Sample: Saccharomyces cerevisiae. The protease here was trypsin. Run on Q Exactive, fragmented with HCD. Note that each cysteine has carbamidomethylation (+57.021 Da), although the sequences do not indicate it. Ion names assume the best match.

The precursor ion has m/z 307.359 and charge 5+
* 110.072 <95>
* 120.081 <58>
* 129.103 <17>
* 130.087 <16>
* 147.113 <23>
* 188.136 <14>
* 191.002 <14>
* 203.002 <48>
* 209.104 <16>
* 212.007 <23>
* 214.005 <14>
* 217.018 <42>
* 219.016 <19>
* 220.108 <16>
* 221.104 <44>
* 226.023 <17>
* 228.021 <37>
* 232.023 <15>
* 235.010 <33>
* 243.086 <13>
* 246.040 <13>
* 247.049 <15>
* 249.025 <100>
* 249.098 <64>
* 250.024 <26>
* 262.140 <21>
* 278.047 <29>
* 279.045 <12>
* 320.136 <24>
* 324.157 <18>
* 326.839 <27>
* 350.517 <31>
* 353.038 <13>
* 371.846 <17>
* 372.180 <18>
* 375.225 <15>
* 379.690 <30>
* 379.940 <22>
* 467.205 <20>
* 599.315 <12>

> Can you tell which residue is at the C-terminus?
Lysine (K)

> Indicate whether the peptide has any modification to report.
No, there is none to report.

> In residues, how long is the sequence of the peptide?
Peptide length = 13 residues.

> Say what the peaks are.
H immonium	110.072
b2-NH3	249.098
F immonium	120.081
y9³⁺	350.517
y8³⁺	326.839
b3-NH3	320.136
y1	147.113
y2	262.140
b4-NH3	467.205
y1-H2O	129.103
y1-NH3	130.087
y3	375.225
y5	599.315

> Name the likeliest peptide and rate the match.
QHAFAHIESHLDK
P(correct): 0.99
Competing matches: none found

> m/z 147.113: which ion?
The peak at m/z 147.113 is y1: the last residue (K), charge 1+.

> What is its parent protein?
Elongation factor 3A (YEF3, P16521), residues 738 to 750; the same sequence is also encoded elsewhere (other genes: 1).

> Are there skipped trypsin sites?
Zero missed sites.